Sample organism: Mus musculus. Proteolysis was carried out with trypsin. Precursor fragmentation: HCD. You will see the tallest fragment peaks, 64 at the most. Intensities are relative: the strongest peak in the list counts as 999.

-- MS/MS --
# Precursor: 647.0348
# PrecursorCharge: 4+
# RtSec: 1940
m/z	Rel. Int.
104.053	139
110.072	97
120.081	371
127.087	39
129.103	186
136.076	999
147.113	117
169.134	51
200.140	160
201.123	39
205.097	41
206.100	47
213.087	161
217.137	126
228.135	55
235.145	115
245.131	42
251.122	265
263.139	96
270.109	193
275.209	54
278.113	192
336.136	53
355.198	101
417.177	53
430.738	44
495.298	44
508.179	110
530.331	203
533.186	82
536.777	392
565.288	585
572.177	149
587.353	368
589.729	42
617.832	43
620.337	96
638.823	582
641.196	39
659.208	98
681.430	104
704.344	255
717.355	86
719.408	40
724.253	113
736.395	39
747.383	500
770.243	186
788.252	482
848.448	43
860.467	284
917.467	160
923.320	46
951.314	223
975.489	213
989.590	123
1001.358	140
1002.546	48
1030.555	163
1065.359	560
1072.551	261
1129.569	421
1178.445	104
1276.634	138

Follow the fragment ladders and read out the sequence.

The precursor at m/z 647.0348, charge 4+, has a neutral mass of 2584.110 Da.

The y-ion series, read from the C-terminus, with a start of 19.018 (water plus a proton):
y1 147.113: +128.095 = K
y2 275.209: +128.096 = K
y ion 530.331: +255.122 = a stretch of undetermined residues
y ion 587.353: +57.022 = G
y ion 747.383: +160.030 = C(+57.02)
y ion 860.467: +113.084 = L/I
y ion 975.489: +115.022 = D
y ion 1072.551: +97.062 = P
y ion 1129.569: +57.018 = G
y ion 1276.634: +147.065 = F
Subtracting the last y ion from MH+: 1308.48 = a stretch of undetermined residues

Take a proton (1.007) as the start and read the b series from the N-terminus:
b ion 572.177: +571.170 = a stretch of undetermined residues
b ion 659.208: +87.031 = S
b ion 788.252: +129.044 = E
b ion 951.314: +163.062 = Y
b ion 1065.359: +114.045 = N
b ion 1178.445: +113.086 = L/I

Given the precursor mass, the b ion at 1178.445 and the y ion at 1276.634 break bonds that are 131.05 apart: M

Sequence with mass gaps: (571.170 Da)SEYNLMFGPDLC(+57.02)G(255.122 Da)KK. Any L could be I.

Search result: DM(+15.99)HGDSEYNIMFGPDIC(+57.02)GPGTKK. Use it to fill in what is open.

DM(+15.99)HGD weighs 571.170, for the gap of 571.170.
PGT weighs 255.122, for the gap of 255.122.
Total: 2584.103 Da calculated, 2584.110 Da from the precursor.

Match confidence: 99%
Assignments: 136.076 -> imm Y, 565.288 -> y11^2+, 638.823 -> y12^2+, 1065.359 -> b9, 747.383 -> y7, 788.252 -> b7, 1129.569 -> y11, 536.777 -> y10^2+, 120.081 -> imm F, 587.353 -> y6, 860.467 -> y8, 1072.551 -> y10, 704.344 -> y13^2+, 951.314 -> b8, 975.489 -> y9, 530.331 -> y5, 270.109 -> int. GPD, 278.113 -> int. YN, 129.103 -> y1-H2O, 770.243 -> b7-H2O, 213.087 -> int. PD, 200.140 -> int. NI-CO, 572.177 -> b5, 1001.358 -> b9-CH4SO, 104.053 -> imm M, 1276.634 -> y12, 217.137 -> int. IM-CO, 147.113 -> y1, 724.253 -> b7-CH4SO, 508.179 -> b5-CH4SO, 1178.445 -> b10, 659.208 -> b6, 110.072 -> imm H, 533.186 -> b9^2+, 228.135 -> int. NI, 275.209 -> y2, 417.177 -> int. FGPD, 336.136 -> int. MFG, 923.320 -> a8, 430.738 -> y8^2+, 245.131 -> int. IM, 589.729 -> b10^2+, 205.097 -> int. FG, 641.196 -> b6-H2O